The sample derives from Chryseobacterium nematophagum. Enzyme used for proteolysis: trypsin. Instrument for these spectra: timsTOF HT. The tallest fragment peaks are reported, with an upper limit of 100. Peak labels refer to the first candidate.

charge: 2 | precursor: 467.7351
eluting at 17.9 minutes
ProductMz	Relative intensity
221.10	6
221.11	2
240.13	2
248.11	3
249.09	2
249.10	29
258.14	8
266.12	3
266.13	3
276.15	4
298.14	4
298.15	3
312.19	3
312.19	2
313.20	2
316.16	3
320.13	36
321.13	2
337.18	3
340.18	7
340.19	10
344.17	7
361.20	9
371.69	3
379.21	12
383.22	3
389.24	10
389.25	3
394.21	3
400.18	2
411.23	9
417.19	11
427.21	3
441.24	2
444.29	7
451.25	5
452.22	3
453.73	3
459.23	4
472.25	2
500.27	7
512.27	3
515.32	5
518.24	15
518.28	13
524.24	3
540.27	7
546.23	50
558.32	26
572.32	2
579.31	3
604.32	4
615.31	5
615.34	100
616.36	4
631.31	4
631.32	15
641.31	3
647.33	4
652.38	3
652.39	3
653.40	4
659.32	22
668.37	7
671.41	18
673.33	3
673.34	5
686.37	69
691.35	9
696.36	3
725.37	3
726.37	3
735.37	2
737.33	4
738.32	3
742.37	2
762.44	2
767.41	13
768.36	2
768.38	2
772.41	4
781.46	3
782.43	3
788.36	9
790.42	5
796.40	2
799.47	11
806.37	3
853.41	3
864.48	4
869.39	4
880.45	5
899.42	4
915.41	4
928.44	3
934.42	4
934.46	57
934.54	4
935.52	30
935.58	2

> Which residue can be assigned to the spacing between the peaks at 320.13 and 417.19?
gap=97.06; residue=proline (P); residue mass=97.05

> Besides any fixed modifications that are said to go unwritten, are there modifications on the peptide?
Yes, namely cyclisation to pyroglutamate on the N-terminus.

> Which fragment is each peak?
a2 at 221.10 | b2 at 249.10 | y2-H2O at 258.14 | y2 at 276.15 | internal APE at 298.14 | b3 at 320.13 | internal PEI at 340.19 | y3 at 389.24 | internal APEI at 411.23 | b4 at 417.19 | y4-H2O at 500.27 | a5 at 518.24 | y4 at 518.28 | b5 at 546.23 | y5 at 615.34 | a6 at 631.32 | b6 at 659.32 | y6-H2O at 668.37 | y6 at 686.37 | b7 at 788.36 | p at 934.46

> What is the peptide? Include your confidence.
[Gln->pyro-Glu]-QHAPEIEK
Estimated confidence: 0.99

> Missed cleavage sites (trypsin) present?
No missed sites.

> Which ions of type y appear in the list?
y2, y3, y4, y5 and y6.

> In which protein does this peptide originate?
NifU family protein (D1631_07335, A0A3M7TFJ0), residues 70 to 77.